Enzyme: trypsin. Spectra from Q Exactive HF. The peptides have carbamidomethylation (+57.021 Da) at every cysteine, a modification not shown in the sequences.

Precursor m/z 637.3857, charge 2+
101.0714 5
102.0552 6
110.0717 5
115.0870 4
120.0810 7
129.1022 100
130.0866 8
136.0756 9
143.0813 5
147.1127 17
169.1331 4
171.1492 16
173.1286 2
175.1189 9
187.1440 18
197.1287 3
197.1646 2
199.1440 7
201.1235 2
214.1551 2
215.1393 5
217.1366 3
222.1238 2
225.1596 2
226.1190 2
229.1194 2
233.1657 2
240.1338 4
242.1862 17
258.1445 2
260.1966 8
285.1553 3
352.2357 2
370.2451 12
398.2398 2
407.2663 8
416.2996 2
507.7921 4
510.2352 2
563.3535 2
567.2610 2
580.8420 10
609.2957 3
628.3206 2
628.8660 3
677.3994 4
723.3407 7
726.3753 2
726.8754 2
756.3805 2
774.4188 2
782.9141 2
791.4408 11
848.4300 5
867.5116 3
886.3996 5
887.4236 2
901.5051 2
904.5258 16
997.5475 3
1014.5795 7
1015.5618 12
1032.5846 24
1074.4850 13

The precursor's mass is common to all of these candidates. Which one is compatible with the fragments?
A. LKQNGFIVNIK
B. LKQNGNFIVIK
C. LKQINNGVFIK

C: LKQINNGVFIK. Matched b and y ions: 9 for A, 9 for B and 14 for C.

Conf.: near certain, 99%
What each peak is:
ion	m/z
Imm-Q	101.07
Imm-F	120.08
y1-H2O	129.10
y1-NH3	130.09
y1	147.11
b2-NH3	225.16
b2	242.19
y2	260.20
b3-H2O	352.24
b3	370.25
y3	407.27
b9²⁺	507.79
y5	563.35
y10²⁺	580.84
p-NH3²⁺	628.87
y6	677.40
y7-NH3	774.42
y7	791.44
b8	867.51
y8	904.53
b9-NH3	997.55
b9	1014.58
y9-NH3	1015.56
y9	1032.58